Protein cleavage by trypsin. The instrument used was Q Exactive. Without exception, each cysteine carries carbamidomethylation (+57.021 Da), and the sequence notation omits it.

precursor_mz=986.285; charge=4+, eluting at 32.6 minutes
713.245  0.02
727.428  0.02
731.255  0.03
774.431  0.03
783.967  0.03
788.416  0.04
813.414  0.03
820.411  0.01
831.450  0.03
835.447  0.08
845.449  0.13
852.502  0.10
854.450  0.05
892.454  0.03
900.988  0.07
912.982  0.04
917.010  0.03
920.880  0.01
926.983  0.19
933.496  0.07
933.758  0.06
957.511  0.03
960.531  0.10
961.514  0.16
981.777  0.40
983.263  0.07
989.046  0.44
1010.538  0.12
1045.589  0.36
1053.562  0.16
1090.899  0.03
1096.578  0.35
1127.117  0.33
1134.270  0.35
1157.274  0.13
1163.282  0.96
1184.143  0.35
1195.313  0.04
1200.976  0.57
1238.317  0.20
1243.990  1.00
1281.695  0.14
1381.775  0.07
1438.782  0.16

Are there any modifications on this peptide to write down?
No reportable modification.

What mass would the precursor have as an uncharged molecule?
3941.111 Da, which is the difference m/z − 1.00728 multiplied by 4.

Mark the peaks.
727.428: y14²⁺ | 783.967: y15²⁺ | 852.502: y16²⁺ | 917.010: y17²⁺ | 960.531: y18²⁺ | 989.046: y19²⁺ | 1045.589: y20²⁺ | 1127.117: y21²⁺ | 1184.143: y22²⁺ | 835.447: y23³⁺ | 854.450: y24³⁺ | 1010.538: y28³⁺ | 1053.562: y29³⁺ | 1096.578: y30³⁺ | 1134.270: y31³⁺ | 1163.282: y32³⁺ | 1200.976: y33³⁺ | 900.988: y33⁴⁺ | 1243.990: y34³⁺ | 1281.695: y35³⁺ | 961.514: y35⁴⁺ | 1381.775: b12 | 1438.782: b13 | 788.416: b14²⁺ | 845.449: b15²⁺ | 926.983: b16²⁺ | 1157.274: b31³⁺ | 981.777: parent-H2O⁴⁺

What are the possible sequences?
VLELSLEEARQLGHNYIGSEHLLLGLLREGEGVAAR
Posterior probability: 99%